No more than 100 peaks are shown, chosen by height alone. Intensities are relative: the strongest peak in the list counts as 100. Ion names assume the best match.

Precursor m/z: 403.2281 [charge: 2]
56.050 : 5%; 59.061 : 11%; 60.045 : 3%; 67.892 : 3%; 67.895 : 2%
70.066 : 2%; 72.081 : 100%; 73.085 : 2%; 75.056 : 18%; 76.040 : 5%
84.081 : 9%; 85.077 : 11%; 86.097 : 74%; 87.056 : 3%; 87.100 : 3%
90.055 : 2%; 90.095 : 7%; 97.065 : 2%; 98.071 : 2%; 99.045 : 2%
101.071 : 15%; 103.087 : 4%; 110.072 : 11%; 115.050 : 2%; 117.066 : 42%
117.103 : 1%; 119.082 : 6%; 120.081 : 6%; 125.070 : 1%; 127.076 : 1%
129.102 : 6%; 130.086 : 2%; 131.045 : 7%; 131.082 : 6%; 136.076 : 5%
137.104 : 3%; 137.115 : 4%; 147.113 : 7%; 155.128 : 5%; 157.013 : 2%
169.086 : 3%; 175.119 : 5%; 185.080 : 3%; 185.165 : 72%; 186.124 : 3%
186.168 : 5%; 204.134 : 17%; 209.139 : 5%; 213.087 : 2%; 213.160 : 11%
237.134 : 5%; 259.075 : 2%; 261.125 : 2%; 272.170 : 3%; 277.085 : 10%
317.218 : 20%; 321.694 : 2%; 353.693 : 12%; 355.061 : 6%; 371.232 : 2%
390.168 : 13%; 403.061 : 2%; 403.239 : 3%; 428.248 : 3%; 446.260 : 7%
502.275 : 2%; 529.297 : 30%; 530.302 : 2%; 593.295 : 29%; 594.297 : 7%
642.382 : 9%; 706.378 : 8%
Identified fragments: 147.11 [y1 +K] | 204.13 [y2 +G] | 317.22 [y3 +L] | 446.26 [y4 +E] | 593.30 [y5 +M[Oxidation]] | 706.38 [y6 +I] | 353.69 [y6(2+)] | 213.16 [b2 +VI] | 129.10 [y1-18] | 130.09 [y1-17] | 186.12 [y2-18] | 428.25 [y4-18] | 529.30 [y5-64] | 642.38 [y6-64] | 321.69 [y6-64(2+)] | 185.17 [a2] | 259.08 [int. M[Oxidation]E-18] | 261.13 [int. IM[Oxidation]] | 277.09 [int. M[Oxidation]E] | 390.17 [int. IM[Oxidation]E] | 72.08 [imm. V] | 84.08 [imm. K-17] | 86.10 [imm. L/I] | 73.09 [imm. V isotope] | 87.10 [imm. L/I isotope] | 186.17 [a2 isotope] | 530.30 [y5-64 isotope] | 594.30 [y5 isotope]
Putative IDs:
1) VIM[Oxidation]ELGK | 0.99
Elemental formula: C35H64N8O11S
Calculated monoisotopic mass: 804.4415 Da
Backbone bonds with an ion: 6 of 6
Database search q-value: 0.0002
Protein: Uncharacterized protein (CHLRE_12g484200v5, A8JHU6)
Organism: Chlamydomonas reinhardtii
Observed mass: 804.442 Da
Order taken from the database: none

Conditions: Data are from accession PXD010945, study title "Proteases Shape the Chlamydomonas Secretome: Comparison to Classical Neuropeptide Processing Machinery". The sample was taken from Chlamydomonas reinhardtii. Soluble mating secretome separated by SDS-PAGE, gel slices in-gel digested with trypsin; nanoUPLC C18 reversed-phase, 3-35% acetonitrile gradient, Orbitrap Fusion DDA; Mascot search. Conditions of this sample: material: soluble secretome of mating gametes; extract: SDS-PAGE gel slice, tryptic digest. Protein cleavage by trypsin. These spectra were measured on Orbitrap Fusion.